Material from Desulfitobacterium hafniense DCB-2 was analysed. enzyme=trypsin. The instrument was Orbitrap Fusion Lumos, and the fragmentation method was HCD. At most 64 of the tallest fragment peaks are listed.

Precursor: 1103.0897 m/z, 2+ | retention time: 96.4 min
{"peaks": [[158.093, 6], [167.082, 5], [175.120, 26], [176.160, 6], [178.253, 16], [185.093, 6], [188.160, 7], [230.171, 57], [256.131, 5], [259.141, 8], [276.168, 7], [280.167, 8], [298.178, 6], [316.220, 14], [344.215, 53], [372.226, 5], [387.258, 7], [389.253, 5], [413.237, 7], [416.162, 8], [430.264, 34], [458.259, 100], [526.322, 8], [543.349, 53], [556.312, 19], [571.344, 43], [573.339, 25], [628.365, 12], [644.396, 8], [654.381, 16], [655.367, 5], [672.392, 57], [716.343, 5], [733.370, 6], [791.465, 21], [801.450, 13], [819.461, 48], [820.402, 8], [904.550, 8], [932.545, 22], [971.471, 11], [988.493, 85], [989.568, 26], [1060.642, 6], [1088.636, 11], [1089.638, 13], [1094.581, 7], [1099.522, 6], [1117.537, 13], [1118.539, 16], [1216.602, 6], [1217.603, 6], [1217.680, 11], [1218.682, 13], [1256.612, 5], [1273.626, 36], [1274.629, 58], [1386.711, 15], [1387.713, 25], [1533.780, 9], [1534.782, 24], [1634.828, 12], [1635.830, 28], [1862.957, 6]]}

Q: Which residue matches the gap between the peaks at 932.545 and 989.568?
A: Measured gap 57.023 versus residue mass 57.021: a match to glycine (G).

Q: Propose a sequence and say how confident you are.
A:
- (tmt)-NNITFIGVEPASC(cam)PSLTR (prob. 99%)

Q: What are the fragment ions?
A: 158.093: y1-NH3, 167.082: internal-PS-H2O, 175.120: y1, 185.093: internal-PS, 230.171: whole tag, 256.131: internal-PAS, 259.141: y2-NH3, 276.168: y2, 280.167: internal-PSL-H2O, 298.178: internal-PSL, 316.220: a1, 344.215: b1, 372.226: y3-NH3, 389.253: y3, 416.162: internal-PASC(cam), 430.264: a2, 458.259: b2, 543.349: a3, 556.312: y5-NH3, 571.344: b3, 573.339: y5, 644.396: a4, 654.381: b4-H2O, 655.367: b4-NH3, 672.392: b4, 716.343: y6-NH3, 733.370: y6, 791.465: a5, 801.450: b5-H2O, 819.461: b5, 820.402: y7, 904.550: a6, 932.545: b6, 971.471: y9-NH3, 988.493: y9, 989.568: b7, 1060.642: a8, 1088.636: b8, 1089.638: b8 isotope, 1094.581: p-NH3++, 1099.522: y10-H2O, 1117.537: y10, 1118.539: y10 isotope, 1216.602: y11, 1217.603: y11 isotope, 1217.680: b9, 1218.682: b9 isotope, 1256.612: y12-NH3, 1273.626: y12, 1386.711: y13, 1387.713: y13 isotope, 1533.780: y14, 1634.828: y15